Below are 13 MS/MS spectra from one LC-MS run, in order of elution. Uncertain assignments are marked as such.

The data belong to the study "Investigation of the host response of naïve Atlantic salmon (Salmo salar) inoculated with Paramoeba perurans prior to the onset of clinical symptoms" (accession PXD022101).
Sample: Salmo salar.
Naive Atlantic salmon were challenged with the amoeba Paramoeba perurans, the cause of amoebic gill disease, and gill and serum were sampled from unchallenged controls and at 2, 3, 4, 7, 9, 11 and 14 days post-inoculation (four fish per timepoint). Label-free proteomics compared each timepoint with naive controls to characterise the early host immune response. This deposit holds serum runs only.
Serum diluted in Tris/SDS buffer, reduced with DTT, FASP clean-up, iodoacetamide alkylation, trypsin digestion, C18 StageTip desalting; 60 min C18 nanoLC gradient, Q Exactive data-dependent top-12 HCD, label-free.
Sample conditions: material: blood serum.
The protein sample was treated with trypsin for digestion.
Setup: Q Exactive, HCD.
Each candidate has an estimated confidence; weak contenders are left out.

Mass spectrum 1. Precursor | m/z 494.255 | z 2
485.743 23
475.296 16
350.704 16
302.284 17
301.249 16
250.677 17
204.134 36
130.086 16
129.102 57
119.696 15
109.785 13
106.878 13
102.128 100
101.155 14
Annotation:
mz,ion
204.13,y2
475.30,y5
129.10,y1-H2O
130.09,y1-NH3
485.74,p-NH3^2+
Rank 1: KSC(cam)HTGLGK - 90%

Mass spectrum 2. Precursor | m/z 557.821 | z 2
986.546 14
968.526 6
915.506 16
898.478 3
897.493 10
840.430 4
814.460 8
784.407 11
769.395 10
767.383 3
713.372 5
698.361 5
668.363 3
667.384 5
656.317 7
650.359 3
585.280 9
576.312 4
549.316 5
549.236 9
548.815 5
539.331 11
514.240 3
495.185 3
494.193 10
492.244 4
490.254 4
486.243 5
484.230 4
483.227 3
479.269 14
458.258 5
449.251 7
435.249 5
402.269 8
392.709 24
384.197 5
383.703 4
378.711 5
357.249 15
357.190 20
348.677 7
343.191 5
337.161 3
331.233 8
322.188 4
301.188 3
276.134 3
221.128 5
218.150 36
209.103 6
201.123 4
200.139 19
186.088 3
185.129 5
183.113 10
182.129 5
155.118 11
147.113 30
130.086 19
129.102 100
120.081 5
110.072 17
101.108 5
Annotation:
mz,ion
147.11,y1
218.15,y2
331.23,y3
402.27,y4
539.33,y5
667.38,y6
814.46,y7
915.51,y8
458.26,y8^2+
986.55,y9
200.14,b2
301.19,b3
576.31,b5
713.37,b6
357.19,b6^2+
784.41,b7
392.71,b7^2+
897.49,b8
449.25,b8^2+
968.53,b9
129.10,y1-H2O
130.09,y1-NH3
201.12,y2-NH3
650.36,y6-NH3
898.48,y8-NH3
182.13,b2-H2O
183.11,b2-NH3
348.68,b6-NH3^2+
767.38,b7-NH3
383.70,b7-H2O^2+
384.20,b7-NH3^2+
101.11,a1
548.82,p-H2O^2+
549.32,p-NH3^2+
185.13,internal-AI
209.10,internal-HA
276.13,internal-FQ
322.19,internal-HAI
337.16,internal-QHA
484.23,internal-FQHA
514.24,internal-TFQH
110.07,imm(H)
120.08,imm(F)
Rank 1: KATFQHAIAK - 99%

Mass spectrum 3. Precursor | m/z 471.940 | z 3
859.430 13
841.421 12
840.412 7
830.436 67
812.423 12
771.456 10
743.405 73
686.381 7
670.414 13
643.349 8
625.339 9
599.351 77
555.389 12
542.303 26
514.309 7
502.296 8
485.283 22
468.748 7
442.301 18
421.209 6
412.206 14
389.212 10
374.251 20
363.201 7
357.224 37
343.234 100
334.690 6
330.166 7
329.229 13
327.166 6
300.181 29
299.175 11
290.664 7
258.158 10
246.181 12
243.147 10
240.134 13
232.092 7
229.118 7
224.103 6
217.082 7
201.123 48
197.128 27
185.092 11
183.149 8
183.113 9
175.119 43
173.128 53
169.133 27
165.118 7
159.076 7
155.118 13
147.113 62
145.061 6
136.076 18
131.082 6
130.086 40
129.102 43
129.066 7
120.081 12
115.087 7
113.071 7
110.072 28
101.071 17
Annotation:
mz,ion
147.11,y1
246.18,y2
343.23,y3
442.30,y4
555.39,y5
670.41,y6
771.46,y7
258.16,b2
357.22,b3
485.28,b4
243.15,b4^2+
542.30,b5
643.35,b6
859.43,b8
129.10,y1-H2O
130.09,y1-NH3
625.34,b6-H2O
841.42,b8-H2O
421.21,b8-H2O^2+
329.23,a3
514.31,a5
330.17,internal-TDI
101.07,imm(Q)
Rank 1: RTVQGTTDIVPVK - 99%
Probable co-eluting peptide: LSGSPLVDR (2+, m/z 472.26): y1 175.12, b2 201.12, y3 389.21, y4 502.30, y5 599.35, y6 686.38, y7 743.41, y8 830.44

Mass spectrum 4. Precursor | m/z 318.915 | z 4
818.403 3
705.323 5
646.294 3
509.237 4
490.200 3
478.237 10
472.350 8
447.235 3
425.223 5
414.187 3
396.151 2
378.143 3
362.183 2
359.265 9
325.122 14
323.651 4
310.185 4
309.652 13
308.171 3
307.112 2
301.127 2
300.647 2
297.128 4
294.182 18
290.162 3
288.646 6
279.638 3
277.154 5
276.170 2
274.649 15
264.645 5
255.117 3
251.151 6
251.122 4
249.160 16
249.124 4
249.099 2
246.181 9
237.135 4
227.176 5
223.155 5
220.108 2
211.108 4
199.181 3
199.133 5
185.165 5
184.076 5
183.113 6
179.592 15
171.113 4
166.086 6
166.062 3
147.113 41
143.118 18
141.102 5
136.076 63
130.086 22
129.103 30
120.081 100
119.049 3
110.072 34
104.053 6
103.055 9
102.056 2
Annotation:
mz,ion
147.11,y1
447.24,y3
288.65,y4^2+
705.32,y5
818.40,y6
478.24,y7^2+
129.10,y1-H2O
130.09,y1-NH3
279.64,y4-H2O^2+
143.12,internal-AV-CO
171.11,internal-AV
223.16,internal-HL-CO
237.14,internal-VH
251.15,internal-HL
308.17,internal-AVH
378.14,internal-EEH-H2O
396.15,internal-EEH
509.24,internal-HLEE
102.06,imm(E)
110.07,imm(H)
120.08,imm(F)
136.08,imm(Y)
Rank 1: FAVHLEEHYK - 99%

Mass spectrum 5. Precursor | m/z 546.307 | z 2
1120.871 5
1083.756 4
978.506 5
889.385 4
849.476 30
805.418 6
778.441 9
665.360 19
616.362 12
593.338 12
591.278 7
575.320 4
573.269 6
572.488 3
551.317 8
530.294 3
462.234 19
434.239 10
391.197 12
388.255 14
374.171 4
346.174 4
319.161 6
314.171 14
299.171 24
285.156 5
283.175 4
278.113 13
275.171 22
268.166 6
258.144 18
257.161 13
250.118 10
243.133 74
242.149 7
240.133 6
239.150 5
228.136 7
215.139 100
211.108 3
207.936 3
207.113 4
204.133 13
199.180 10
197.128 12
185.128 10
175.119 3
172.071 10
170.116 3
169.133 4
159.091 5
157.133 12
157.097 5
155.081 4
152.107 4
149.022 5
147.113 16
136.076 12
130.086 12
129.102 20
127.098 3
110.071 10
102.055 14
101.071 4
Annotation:
mz,ion
147.11,y1
275.17,y2
388.26,y3
551.32,y4
665.36,y5
778.44,y6
849.48,y7
243.13,b2
314.17,b3
129.10,y1-H2O
130.09,y1-NH3
257.16,y2-H2O
258.14,y2-NH3
215.14,a2
157.13,internal-AI-CO
185.13,internal-AI
228.14,internal-IN
242.15,internal-IQ
250.12,internal-NY-CO
278.11,internal-NY
299.17,internal-AIN
391.20,internal-INY
462.23,internal-AINY
101.07,imm(Q)
102.06,imm(E)
136.08,imm(Y)
Rank 1: LEAINYIQK - 99%

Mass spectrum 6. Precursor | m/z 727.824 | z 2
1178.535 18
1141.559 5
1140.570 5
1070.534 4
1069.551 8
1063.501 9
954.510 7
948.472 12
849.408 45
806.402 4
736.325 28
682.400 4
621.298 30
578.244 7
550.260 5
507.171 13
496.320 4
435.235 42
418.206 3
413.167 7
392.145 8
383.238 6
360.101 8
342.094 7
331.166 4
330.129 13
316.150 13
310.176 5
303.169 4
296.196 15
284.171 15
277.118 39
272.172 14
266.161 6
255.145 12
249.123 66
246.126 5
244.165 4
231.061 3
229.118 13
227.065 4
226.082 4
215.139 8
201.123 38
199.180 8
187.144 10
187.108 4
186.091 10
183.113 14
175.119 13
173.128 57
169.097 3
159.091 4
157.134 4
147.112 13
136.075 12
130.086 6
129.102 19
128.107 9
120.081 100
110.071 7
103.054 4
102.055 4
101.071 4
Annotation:
mz,ion
175.12,y1
272.17,y2
435.24,y3
550.26,y4
621.30,y5
736.33,y6
849.41,y7
948.47,y8
1063.50,y9
1178.54,y10
277.12,b2
392.15,b3
507.17,b4
255.15,y2-NH3
418.21,y3-NH3
249.12,a2
201.12,internal-LD-CO
229.12,internal-LD
231.06,internal-DD
330.13,internal-DDV
342.09,internal-EDD-H2O
360.10,internal-EDD
102.06,imm(E)
120.08,imm(F)
136.08,imm(Y)
Rank 1: FEDDVLDADYPR - 99%

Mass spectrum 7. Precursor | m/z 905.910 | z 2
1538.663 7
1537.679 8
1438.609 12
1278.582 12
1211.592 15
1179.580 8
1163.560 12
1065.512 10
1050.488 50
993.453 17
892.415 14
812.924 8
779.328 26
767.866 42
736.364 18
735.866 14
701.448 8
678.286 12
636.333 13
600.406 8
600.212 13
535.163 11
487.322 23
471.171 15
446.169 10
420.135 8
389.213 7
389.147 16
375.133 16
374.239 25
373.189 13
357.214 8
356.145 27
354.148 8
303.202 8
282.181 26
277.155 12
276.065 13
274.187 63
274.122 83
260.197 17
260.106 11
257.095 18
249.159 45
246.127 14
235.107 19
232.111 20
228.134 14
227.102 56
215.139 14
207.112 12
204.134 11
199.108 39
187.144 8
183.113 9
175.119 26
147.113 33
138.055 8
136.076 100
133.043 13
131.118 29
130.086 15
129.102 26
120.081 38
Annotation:
mz,ion
175.12,y1
274.19,y2
389.21,y3
678.29,y5
779.33,y6
892.42,y7
993.45,y8
1050.49,y9
1163.56,y10
1278.58,y11
1438.61,y12
1537.68,y13
274.12,b2
373.19,b3
246.13,a2
375.13,internal-VC(cam)D
389.15,internal-C(cam)DL
420.14,internal-C(cam)VC(cam)
446.17,internal-C(cam)DLG
535.16,internal-C(cam)VC(cam)D
133.04,imm(C(cam))
Rank 1: IC(cam)VC(cam)DLGTITC(cam)EDVR - 99%

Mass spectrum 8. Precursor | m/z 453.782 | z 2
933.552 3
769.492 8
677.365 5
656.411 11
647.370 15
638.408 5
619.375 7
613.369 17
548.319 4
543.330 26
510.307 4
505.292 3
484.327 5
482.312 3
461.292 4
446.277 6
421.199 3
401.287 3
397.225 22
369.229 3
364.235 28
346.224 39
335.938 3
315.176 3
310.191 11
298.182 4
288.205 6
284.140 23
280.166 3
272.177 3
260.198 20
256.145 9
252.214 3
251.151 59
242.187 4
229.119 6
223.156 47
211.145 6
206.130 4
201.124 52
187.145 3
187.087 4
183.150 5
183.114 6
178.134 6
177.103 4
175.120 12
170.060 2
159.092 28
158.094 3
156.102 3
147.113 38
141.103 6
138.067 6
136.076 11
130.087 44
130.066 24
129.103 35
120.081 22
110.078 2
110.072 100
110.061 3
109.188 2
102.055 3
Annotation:
mz,ion
147.11,y1
260.20,y2
446.28,y3
656.41,y5
769.49,y6
251.15,b2
461.29,b4
647.37,b5
129.10,y1-H2O
130.09,y1-NH3
242.19,y2-H2O
223.16,a2
619.38,a5
183.15,internal-LP-CO
211.15,internal-LP
397.23,internal-PLW
510.31,internal-LPLW
110.07,imm(H)
159.09,imm(W)
Rank 1: HLPLWLK - 50% or HLLPWLK - 50%

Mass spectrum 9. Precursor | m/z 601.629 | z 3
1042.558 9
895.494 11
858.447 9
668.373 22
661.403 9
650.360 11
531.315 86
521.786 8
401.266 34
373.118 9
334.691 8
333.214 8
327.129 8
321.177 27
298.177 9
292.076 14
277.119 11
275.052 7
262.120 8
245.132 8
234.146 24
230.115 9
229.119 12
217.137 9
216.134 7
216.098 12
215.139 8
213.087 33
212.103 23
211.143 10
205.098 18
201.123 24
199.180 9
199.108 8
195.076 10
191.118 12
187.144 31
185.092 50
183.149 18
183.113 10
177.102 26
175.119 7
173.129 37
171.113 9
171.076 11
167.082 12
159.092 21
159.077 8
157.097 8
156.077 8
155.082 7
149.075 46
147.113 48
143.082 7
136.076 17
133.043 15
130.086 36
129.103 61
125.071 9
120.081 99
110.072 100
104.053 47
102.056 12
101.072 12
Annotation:
mz,ion
147.11,y1
234.15,y2
321.18,y3
531.32,y5
668.37,y6
334.69,y6^2+
895.49,y8
521.79,y9^2+
213.09,b2
327.13,b3
129.10,y1-H2O
130.09,y1-NH3
216.13,y2-H2O
650.36,y6-H2O
195.08,b2-H2O
185.09,a2
159.08,internal-TG
173.13,internal-LS-CO
177.10,internal-GF-CO
183.11,internal-LS-H2O
183.15,internal-PL-CO
201.12,internal-LS
205.10,internal-GF
211.14,internal-PL
212.10,internal-PN
216.10,internal-NT
262.12,internal-FN
277.12,internal-FE
298.18,internal-PLS
102.06,imm(E)
110.07,imm(H)
120.08,imm(F)
Rank 1: DPNTGFEFNLHPLSSK - 99%

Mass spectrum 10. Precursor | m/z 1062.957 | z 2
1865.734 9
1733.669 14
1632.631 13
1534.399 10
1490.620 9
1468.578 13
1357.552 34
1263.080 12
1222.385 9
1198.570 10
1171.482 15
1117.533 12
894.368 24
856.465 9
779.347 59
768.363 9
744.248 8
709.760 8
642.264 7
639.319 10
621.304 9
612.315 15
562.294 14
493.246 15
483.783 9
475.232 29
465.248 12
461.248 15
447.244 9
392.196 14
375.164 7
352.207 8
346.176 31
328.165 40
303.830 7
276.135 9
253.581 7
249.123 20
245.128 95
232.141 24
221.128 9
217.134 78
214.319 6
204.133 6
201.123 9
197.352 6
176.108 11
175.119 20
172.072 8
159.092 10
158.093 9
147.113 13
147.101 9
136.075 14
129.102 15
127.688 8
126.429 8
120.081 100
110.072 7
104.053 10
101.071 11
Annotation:
mz,ion
175.12,y1
232.14,y2
461.25,y4
562.29,y5
779.35,y7
894.37,y8
1171.48,y10
1357.55,y12
245.13,b2
392.20,b3
493.25,b4
768.36,b6
158.09,y1-NH3
1468.58,y13-NH3
475.23,b4-H2O
217.13,a2
465.25,a4
221.13,internal-FT-CO
249.12,internal-FT
276.14,internal-FQ
328.17,internal-PFT-H2O
346.18,internal-PFT
621.30,internal-PFTFQ
101.07,imm(Q)
120.08,imm(F)
136.08,imm(Y)
Rank 1: FPFTFQGENYDGC(cam)TTQGR - 99%

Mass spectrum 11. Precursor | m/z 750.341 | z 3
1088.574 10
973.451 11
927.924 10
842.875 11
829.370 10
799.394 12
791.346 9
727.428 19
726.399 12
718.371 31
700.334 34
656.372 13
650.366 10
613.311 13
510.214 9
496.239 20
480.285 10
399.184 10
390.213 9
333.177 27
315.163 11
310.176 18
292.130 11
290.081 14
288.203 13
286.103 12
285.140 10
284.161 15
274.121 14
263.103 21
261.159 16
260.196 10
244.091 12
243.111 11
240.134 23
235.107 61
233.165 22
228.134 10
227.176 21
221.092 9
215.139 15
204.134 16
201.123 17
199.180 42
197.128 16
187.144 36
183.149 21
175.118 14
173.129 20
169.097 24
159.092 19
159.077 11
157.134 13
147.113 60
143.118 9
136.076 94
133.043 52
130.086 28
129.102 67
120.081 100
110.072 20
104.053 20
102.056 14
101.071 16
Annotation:
mz,ion
147.11,y1
333.18,y3
496.24,y4
700.33,y6
829.37,y7
227.18,b2
129.10,y1-H2O
130.09,y1-NH3
315.16,y3-H2O
726.40,b7-H2O
199.18,a2
102.06,imm(E)
120.08,imm(F)
133.04,imm(C(cam))
136.08,imm(Y)
Rank 1: ILDTSLTIC(cam)EC(cam)NEGFYGEK - 90%

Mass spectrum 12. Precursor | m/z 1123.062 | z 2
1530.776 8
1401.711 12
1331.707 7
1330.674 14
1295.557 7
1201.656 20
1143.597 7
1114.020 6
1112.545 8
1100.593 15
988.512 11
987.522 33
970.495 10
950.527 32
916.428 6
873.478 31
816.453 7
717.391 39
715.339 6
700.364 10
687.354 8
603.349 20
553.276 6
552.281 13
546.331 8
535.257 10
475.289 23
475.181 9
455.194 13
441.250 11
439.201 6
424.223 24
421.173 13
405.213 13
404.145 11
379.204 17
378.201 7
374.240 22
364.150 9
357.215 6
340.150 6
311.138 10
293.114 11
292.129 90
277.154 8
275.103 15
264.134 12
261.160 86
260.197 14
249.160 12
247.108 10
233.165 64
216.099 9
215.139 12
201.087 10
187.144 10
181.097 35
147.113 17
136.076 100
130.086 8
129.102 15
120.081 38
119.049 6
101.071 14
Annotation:
mz,ion
147.11,y1
260.20,y2
374.24,y3
475.29,y4
546.33,y5
603.35,y6
717.39,y7
816.45,y8
873.48,y9
987.52,y10
1100.59,y11
1201.66,y12
1530.78,y15
261.16,b2
424.22,b3
552.28,b4
715.34,b5
129.10,y1-H2O
130.09,y1-NH3
357.22,y3-NH3
700.36,y7-NH3
970.50,y10-NH3
535.26,b4-NH3
233.17,a2
687.35,a5
187.14,internal-TL-CO
201.09,internal-EA
215.14,internal-TL
216.10,internal-TN
249.16,internal-LY-CO
264.13,internal-YQ-CO
275.10,internal-YE-H2O
277.15,internal-LY
292.13,internal-YQ
293.11,internal-YE
364.15,internal-YEA
405.21,internal-LYQ
421.17,internal-QYE
455.19,internal-YQY
101.07,imm(Q)
120.08,imm(F)
136.08,imm(Y)
Rank 1: FLYQYEAETLNGVNGATNLK - 99%

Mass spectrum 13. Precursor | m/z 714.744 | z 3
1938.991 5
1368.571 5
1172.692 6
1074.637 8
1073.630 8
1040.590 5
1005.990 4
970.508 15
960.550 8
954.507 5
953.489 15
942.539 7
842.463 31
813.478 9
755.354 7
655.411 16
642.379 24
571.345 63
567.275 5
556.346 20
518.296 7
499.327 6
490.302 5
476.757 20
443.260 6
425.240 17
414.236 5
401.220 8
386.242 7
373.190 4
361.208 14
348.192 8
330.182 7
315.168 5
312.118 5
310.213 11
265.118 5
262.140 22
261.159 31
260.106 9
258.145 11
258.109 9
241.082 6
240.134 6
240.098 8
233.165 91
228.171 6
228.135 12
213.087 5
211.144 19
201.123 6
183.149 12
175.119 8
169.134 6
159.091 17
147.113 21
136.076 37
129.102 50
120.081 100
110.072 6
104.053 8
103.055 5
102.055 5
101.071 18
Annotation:
mz,ion
147.11,y1
262.14,y2
361.21,y3
571.35,y5
642.38,y6
842.46,y8
970.51,y9
261.16,b2
348.19,b3
518.30,b5
960.55,b10
1073.63,b11
1172.69,b12
129.10,y1-H2O
953.49,y9-NH3
476.76,y9-H2O^2+
330.18,b3-H2O
401.22,b4-H2O
443.26,b9-H2O^2+
942.54,b10-H2O
233.17,a2
490.30,a5
183.15,internal-PL-CO
201.12,internal-LS
211.14,internal-PL
228.14,internal-VQ
228.17,internal-VK
240.10,internal-QE-H2O
240.13,internal-AAP
258.11,internal-QE
258.15,internal-SAV
310.21,internal-PLV
315.17,internal-IGSG
386.24,internal-SAVK
425.24,internal-PLVD
101.07,imm(Q)
102.06,imm(E)
120.08,imm(F)
1074.64,b11 isotope
Rank 1: FLSAVKIGSGLVQEAAPLVDK - 99%